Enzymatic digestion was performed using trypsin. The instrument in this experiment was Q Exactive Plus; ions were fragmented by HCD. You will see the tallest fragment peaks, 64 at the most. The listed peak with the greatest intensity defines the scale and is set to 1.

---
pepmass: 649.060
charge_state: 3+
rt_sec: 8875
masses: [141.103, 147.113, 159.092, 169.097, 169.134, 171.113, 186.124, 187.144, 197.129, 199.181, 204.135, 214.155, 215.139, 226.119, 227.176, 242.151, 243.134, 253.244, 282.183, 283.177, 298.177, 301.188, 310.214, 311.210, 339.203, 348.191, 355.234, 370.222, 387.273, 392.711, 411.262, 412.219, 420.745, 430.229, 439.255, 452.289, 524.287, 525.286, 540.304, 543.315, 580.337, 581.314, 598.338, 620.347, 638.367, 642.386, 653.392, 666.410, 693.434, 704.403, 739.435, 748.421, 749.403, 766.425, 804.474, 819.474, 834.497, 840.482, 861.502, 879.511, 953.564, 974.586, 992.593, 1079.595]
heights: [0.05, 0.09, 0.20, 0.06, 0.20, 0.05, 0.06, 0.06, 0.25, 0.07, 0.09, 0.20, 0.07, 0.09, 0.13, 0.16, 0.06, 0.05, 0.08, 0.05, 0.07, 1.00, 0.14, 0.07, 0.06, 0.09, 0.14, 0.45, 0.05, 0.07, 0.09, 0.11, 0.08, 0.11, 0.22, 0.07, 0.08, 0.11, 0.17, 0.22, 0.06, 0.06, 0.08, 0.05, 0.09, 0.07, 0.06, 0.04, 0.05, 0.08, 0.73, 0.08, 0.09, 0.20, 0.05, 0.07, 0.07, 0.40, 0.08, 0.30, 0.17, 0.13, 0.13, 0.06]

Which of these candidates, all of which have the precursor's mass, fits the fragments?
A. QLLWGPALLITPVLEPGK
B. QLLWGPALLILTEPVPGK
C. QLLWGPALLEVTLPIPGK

Final answer: A, QLLWGPALLITPVLEPGK.

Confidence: firm
Fragment ions: internal PA-CO at 141.103, y1 at 147.113, imm. W at 159.092, internal PA at 169.097, internal PV-CO at 169.134, y2-H2O at 186.124, internal IT-CO at 187.144, internal PV at 197.129, internal LL-CO at 199.181, y2 at 204.135, a2 at 214.155, internal IT at 215.139, internal GPA at 226.119, internal LL at 227.176, b2 at 242.151, internal LE at 243.134, internal PAL at 282.183, y3-H2O at 283.177, internal TPV at 298.177, y3 at 301.188, internal PVL at 310.214, internal GPAL at 339.203, b3 at 355.234, y7++ at 370.222, internal ITPV at 411.262, y4-H2O at 412.219, y8++ at 420.745, y4 at 430.229, internal PVLE at 439.255, b4-NH3 at 524.287, y5 at 543.315, b5-NH3 at 581.314, b5 at 598.338, y6 at 642.386, y7 at 739.435, b7-H2O at 748.421, b7-NH3 at 749.403, b7 at 766.425, y8 at 840.482, b8-H2O at 861.502, b8 at 879.511, y9 at 953.564, b9-H2O at 974.586, b9 at 992.593